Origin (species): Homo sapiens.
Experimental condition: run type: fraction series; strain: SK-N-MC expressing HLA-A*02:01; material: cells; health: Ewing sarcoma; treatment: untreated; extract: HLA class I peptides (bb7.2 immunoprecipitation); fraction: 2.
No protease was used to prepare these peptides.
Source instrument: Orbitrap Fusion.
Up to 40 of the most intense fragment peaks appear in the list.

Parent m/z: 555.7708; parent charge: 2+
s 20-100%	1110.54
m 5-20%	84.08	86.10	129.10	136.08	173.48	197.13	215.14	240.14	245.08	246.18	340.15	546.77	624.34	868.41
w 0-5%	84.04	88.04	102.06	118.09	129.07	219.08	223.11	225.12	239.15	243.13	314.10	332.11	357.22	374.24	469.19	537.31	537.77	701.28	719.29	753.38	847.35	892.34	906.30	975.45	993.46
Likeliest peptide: ELDESYQKV (99%)
Elemental formula: C48H75N11O19
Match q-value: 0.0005
Protein's organism: Homo sapiens
Measured neutral mass: 1109.527 Da
Residues whose order the peaks leave open: E1-L2
Matched peaks: 84.04 is Imm-E-H2O, 84.08 is Imm-K-NH3, 86.10 is Imm-L/I, 88.04 is Imm-D, 102.06 is a1, 118.09 is y1, 136.08 is Imm-Y, 215.14 is a2, 225.12 is b2-H2O, 243.13 is b2, 245.08 is internal-DE, 246.18 is y2, 314.10 is internal-DES-H2O, 332.11 is internal-DES, 340.15 is b3-H2O, 357.22 is y3-NH3, 374.24 is y3, 469.19 is b4-H2O, 537.31 is y4, 546.77 is precursor-H2O^2, 624.34 is y5, 719.29 is b6-H2O, 753.38 is y6, 847.35 is b7-H2O, 868.41 is y7, 975.45 is b8-H2O, 993.46 is b8, 1110.54 is precursor